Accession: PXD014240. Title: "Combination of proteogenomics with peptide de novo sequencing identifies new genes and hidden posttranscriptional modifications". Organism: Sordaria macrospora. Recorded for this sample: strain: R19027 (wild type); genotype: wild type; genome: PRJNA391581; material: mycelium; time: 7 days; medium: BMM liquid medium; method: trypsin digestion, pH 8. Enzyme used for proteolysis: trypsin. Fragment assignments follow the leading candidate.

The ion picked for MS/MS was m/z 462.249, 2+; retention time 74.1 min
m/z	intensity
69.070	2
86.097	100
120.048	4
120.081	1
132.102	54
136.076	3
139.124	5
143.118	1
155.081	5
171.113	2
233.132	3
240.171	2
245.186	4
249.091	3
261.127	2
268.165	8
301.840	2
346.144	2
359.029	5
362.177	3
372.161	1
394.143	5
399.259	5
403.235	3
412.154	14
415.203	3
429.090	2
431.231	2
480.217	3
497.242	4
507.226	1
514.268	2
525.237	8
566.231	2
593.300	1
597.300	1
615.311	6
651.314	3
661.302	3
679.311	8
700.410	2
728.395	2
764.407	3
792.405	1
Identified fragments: y1 (132.102), y2 (245.186), y4 (399.259), b3 (412.154), b4 (525.237), b6 (679.311), b7 (792.405), b3-H2O (394.143), b4-H2O (507.226), b6-CH4SO (615.311), b6-H2O (661.302), b7-CH4SO (728.395), a4 (497.242), a6 (651.314), GL-CO internal (143.118), PG internal (155.081), GL internal (171.113), M[+15.9949]L-CO internal (233.132), TM[+15.9949] internal (249.091), M[+15.9949]L internal (261.127), LPG internal (268.165), TM[+15.9949]L internal (362.177), M[+15.9949]LPG internal (415.203), immonium L/I (86.097), immonium Y (136.076)
Potential peptides: {"YTM[+15.9949]LPGLI": "99%"}
PTMs: oxidation on M3
Theoretical neutral mass: 922.4834 Da
Explained intensity: 85%
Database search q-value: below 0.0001
Protein: very-long-chain enoyl-CoA reductase (SMACR_04071, A0A8S8ZID6)
Organism: Sordaria macrospora
Measured neutral mass: 922.483 Da
Residues the ladder does not order: Y1-M3, P5-G6